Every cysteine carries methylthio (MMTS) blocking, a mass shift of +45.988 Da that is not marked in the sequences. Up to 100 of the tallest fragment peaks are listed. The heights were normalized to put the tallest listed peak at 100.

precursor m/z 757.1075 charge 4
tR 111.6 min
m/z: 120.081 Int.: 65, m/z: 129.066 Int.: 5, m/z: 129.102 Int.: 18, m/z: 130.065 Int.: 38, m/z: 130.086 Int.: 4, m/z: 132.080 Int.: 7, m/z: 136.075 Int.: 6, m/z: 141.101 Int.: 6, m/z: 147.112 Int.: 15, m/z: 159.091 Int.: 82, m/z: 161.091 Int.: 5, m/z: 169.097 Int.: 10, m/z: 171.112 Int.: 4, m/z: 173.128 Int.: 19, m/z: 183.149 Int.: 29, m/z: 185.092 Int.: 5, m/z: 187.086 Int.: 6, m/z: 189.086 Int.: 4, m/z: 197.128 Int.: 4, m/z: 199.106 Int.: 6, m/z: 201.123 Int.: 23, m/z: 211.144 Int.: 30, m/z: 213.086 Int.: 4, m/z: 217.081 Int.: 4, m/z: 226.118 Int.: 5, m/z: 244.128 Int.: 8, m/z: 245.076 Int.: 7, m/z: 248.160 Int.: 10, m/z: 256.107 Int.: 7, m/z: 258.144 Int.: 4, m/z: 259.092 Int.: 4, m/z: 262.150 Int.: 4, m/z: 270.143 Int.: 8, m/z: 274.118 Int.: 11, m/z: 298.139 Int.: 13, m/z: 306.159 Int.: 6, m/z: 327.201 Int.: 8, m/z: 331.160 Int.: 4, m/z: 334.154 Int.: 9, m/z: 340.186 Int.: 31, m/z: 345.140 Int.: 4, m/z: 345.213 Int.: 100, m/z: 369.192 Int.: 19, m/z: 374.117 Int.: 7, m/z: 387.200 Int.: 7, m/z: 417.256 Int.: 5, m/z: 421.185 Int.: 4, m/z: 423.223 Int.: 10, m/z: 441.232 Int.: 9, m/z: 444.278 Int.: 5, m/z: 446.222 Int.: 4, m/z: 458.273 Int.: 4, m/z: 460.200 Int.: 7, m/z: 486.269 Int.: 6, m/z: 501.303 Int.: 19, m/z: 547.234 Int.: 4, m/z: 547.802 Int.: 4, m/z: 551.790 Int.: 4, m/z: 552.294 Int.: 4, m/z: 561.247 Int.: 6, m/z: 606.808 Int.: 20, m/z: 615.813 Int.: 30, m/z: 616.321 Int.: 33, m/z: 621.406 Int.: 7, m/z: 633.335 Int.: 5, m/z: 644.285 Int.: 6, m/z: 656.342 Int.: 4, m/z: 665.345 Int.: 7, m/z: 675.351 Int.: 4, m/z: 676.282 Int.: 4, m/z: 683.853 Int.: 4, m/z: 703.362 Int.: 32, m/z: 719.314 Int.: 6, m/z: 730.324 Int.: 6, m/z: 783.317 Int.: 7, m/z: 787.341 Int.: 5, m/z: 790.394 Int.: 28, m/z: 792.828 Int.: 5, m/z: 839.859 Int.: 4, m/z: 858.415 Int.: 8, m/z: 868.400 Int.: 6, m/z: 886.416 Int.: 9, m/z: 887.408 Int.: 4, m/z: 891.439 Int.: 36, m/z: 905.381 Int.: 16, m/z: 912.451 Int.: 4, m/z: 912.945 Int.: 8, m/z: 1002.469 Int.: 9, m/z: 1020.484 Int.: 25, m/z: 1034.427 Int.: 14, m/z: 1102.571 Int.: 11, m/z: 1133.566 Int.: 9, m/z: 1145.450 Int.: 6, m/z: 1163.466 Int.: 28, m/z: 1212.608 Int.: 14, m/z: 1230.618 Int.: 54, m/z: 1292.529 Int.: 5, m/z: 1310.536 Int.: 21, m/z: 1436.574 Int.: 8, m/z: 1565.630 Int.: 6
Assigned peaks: 147.112 -> y1 +K; 248.160 -> y2 +T; 345.213 -> y3 +P; 444.278 -> y4 +V; 501.303 -> y5 +G; 616.321 -> y6 +D; 703.362 -> y7 +S; 790.394 -> y8 +S; 891.439 -> y9 +T; 446.222 -> y9 2+; 1020.484 -> y10 +E; 1133.566 -> y11 +L; 1230.618 -> y12 +P; 615.813 -> y12 2+; 665.345 -> y13 2+ +V; 244.128 -> b2 +DK; 331.160 -> b3 +S; 460.200 -> b4 +E; 561.247 -> b5 +T; 719.314 -> b7 +TG; 905.381 -> b9 +AD; 1034.427 -> b10 +E; 1163.466 -> b11 +E; 1310.536 -> b12 +F; 129.102 -> y1-H2O; 130.086 -> y1-NH3; 327.201 -> y3-H2O; 1002.469 -> y10-H2O; 1212.608 -> y12-H2O; 606.808 -> y12-H2O 2+; 656.342 -> y13-H2O 2+; 226.118 -> b2-H2O; 644.285 -> b6-H2O; 1145.450 -> b11-H2O; 1292.529 -> b12-H2O; 1565.630 -> b14-H2O; 783.317 -> b14-H2O 2+; 839.859 -> b15-H2O 2+; 129.066 -> int GA; 161.091 -> int TS-CO; 171.112 -> int PT-CO; 173.128 -> int SI-CO; 183.149 -> int PL-CO; 189.086 -> int TS; 197.128 -> int VP; 199.106 -> int PT; 201.123 -> int SI; 211.144 -> int PL; 217.081 -> int SE; 245.076 -> int DE; 256.107 -> int WS-H2O; 259.092 -> int EE; 274.118 -> int WS; 306.159 -> int FW-CO; 334.154 -> int FW; 340.186 -> int PLE; 345.140 -> int TGAD; 369.192 -> int WSI-H2O; 374.117 -> int DEE; 387.200 -> int WSI; 421.185 -> int FWS; 441.232 -> int PLET; 486.269 -> int WSIV; 120.081 -> F immonium; 159.091 -> W immonium
What it could be:
#1 DKSETTGADEEFWSIVPLETSSDGVPTK | very strong, 99%
Modified residues: none | Monoisotopic mass: 3024.4088 Da | Error: -2.6 ppm | Explained intensity: 81% | Measured neutral mass: 3024.401 Da

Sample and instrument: In terms of species, the sample is from Marchantia polymorpha. The proteins were cleaved with trypsin. Recorded with HCD fragmentation (instrument: Orbitrap Exploris 480).